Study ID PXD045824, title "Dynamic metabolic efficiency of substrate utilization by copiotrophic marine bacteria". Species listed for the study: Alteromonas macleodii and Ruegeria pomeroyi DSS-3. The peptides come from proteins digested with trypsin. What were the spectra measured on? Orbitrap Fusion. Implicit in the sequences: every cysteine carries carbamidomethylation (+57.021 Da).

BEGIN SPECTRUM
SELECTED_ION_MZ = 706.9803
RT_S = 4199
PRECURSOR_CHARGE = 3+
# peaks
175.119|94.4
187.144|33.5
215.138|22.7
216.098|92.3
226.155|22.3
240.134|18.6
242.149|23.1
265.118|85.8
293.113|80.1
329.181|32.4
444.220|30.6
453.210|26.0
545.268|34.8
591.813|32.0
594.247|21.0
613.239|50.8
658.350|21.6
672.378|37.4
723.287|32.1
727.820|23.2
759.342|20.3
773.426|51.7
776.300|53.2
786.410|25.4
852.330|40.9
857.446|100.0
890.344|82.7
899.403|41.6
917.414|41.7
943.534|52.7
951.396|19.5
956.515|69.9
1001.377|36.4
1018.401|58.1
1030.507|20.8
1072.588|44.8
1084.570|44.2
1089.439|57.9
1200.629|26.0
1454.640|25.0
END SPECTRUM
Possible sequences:
  KVGDNMNASLAQNYCYDR (0.99)
Modifications: only the fixed ones; Monoisotopic mass: 2117.9259 Da; Matched intensity: 34%; Bonds covered: 9 of 17; Precursor neutral mass: 2117.919 Da; Stretches of unproven order: K1-N7, A8-S9, Y16-D17
What each peak is: y1 (175.119), y3 (453.210), y4 (613.239), y5 (776.300), y6 (890.344), y7 (1018.401), y8 (1089.439), b7 (759.342), b9 (917.414), b10 (1030.507), y7-NH3 (1001.377), b9-H2O (899.403)
Further peaks fit a co-eluting peptide: TNLQVAQITGPDR (2+), giving b2 (216.098), b3 (329.181), y4 (444.220), y5 (545.268), y6 (658.350), y7 (786.410), y8 (857.446), y9 (956.515), y10 (1084.570)